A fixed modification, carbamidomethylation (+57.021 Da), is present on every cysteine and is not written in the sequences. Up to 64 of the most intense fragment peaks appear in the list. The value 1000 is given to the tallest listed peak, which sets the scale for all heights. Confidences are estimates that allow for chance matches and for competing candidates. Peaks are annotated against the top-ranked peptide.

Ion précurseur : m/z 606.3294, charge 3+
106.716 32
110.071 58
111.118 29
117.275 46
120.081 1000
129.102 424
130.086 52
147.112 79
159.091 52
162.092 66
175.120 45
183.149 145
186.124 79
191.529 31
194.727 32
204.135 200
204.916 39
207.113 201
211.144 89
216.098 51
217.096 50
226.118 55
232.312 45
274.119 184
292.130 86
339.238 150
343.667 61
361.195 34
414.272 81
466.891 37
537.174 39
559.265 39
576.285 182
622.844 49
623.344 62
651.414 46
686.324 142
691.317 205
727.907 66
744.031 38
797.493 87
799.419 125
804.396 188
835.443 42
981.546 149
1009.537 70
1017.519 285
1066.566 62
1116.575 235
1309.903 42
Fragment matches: y1 +R = 175.120, y2 +W = 361.195, y4 +NT = 576.285, y5 +D = 691.317, y6 +I = 804.396, y8 +NV = 1017.519, y9 +V = 1116.575, y10²⁺ +K = 622.844, y12²⁺ +PL = 727.907, y15²⁺ +SGA = 835.443, b3 +FSG = 292.130, y4-NH3 = 559.265, b2-H2O = 217.096, b3-H2O = 274.119, a2 = 207.113, int. PL-CO = 183.149, int. PL = 211.144, int. NT = 216.098, int. GAP = 226.118, int. PLK = 339.238, int. PLKVNV = 651.414, imm. F = 120.081, imm. W = 159.091, y10²⁺ 13C = 623.344
Ranking: {"FSGAPLKVNVIDNTWR": 0.99}
Matched intensity: 62% | Bond coverage: 11 of 15 | From protein: Metaxin-3 (MTX3, Q5HYI7) | Organism: Homo sapiens | Neutral mass: 1815.966 Da

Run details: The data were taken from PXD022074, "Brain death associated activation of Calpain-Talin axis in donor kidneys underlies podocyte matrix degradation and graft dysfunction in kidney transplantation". This one is from Homo sapiens. Sample conditions: run type: fraction series; material: kidney cortex biopsy, pooled; fraction: gel slice 19. The proteins had been digested by trypsin. These spectra were measured on Q Exactive HF.